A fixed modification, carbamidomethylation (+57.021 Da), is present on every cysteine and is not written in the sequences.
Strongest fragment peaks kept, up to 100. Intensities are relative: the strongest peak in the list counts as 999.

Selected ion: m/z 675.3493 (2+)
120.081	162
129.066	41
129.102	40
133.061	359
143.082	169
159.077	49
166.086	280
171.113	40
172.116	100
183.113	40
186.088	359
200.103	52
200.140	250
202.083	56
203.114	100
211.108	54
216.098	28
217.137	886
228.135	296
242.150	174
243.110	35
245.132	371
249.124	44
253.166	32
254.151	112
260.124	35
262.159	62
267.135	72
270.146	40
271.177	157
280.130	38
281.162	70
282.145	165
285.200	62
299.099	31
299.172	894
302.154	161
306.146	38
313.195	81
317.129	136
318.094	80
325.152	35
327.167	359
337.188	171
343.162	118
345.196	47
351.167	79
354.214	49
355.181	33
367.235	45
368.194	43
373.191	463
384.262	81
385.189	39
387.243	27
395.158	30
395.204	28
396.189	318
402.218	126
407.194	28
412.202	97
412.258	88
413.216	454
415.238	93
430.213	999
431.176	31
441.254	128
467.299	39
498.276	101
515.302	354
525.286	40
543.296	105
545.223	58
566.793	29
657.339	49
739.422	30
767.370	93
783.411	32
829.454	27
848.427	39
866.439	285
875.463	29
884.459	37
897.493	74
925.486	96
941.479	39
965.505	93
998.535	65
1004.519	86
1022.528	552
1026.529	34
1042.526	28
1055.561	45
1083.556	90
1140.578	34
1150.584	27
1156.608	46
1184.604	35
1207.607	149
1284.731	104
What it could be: {"AAGQGVVRGETGTF": "90%"}
PTMs: none | Calculated mass: 1348.6735 Da | Mass error: +7.8 ppm | Matched intensity: 21% | Bond coverage: 11 of 13 | Protein: Calponin-homology (CH) domain-containing protein (fln-1, U4PBJ9) | Residues: 1859-1872 | Organism: Caenorhabditis elegans | Order taken from the database: G9-E10
Ions assigned:
ion	m/z
y(1)+	166.086
y(2)+	267.135
y(7)+	767.370
y(8)+	866.439
y(9)+	965.505
y(10)+	1022.528
y(11)+	1150.584
y(12)+	1207.607
b(2)+	143.082
b(3)+	200.103
b(8)+	739.422
b(10)+	925.486
b(11)+	1026.529
b(12)+	1083.556
b(13)+	1184.604
y(2)-H2O+	249.124
y(3)-H2O+	306.146
y(4)-H2O+	407.194
y(8)-H2O+	848.427
y(10)-H2O+	1004.519
y(11)-H2O++	566.793
a(10)+	897.493
a(11)+	998.535
a(12)+	1055.561
a(13)+	1156.608
F immonium	120.081

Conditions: Organism of origin: Caenorhabditis elegans. Sample conditions: strain: syp-4::ha(ie29); gfp::cosa-1(meIs8); genotype: HA-tagged SYP-4, GFP-tagged COSA-1; material: meiotic nuclei from germline; time: young adult (48 hours after L1); medium: peptone-enriched nematode growth medium with E. coli OP50; treatment: bait: anti-HA antibody (SYP-4::HA); extract: anti-HA immunoprecipitation, in-gel digestion. enzyme=chymotrypsin.